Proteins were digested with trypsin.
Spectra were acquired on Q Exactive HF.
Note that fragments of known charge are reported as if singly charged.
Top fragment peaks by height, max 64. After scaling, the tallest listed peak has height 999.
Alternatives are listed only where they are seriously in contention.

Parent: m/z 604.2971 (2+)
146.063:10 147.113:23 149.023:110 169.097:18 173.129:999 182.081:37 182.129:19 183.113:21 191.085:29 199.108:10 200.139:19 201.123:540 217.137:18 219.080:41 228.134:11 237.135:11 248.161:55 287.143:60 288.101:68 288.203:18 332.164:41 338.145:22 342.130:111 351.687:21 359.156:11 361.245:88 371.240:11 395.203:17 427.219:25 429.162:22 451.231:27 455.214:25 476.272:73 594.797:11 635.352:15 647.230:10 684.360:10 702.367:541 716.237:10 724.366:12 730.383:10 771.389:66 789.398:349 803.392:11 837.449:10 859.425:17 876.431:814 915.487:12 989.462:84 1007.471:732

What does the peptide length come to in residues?
The peptide has 11 residues.

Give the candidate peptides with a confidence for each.
SLMSSPEDLTK
Match confidence: 0.99

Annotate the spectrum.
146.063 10 unknown
147.113 23 y1+
149.023 110 unknown
169.097 18 unknown
173.129 999 a2+
182.081 37 unknown
182.129 19 unknown
183.113 21 b2-H2O+
191.085 29 int. MS-CO
199.108 10 unknown
200.139 19 unknown
201.123 540 b2+
217.137 18 unknown
219.080 41 int. MS
228.134 11 unknown
237.135 11 unknown
248.161 55 y2+
287.143 60 unknown
288.101 68 unknown
288.203 18 unknown
332.164 41 b3+
338.145 22 unknown
342.130 111 int. PED
351.687 21 y6++
359.156 11 unknown
361.245 88 y3+
371.240 11 unknown
395.203 17 y7++
427.219 25 unknown
429.162 22 int. SPED
451.231 27 unknown
455.214 25 int. PEDL
476.272 73 y4+
594.797 11 unknown
635.352 15 unknown
647.230 10 unknown
684.360 10 y6-H2O+
702.367 541 y6+
716.237 10 unknown
724.366 12 unknown
730.383 10 unknown
771.389 66 y7-H2O+
789.398 349 y7+
803.392 11 unknown
837.449 10 unknown
859.425 17 unknown
876.431 814 y8+
915.487 12 unknown
989.462 84 y9-H2O+
1007.471 732 y9+

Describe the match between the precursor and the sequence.
Calculation gives m/z 604.2974, hence an error of -0.5 ppm.

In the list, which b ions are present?
b2 and b3.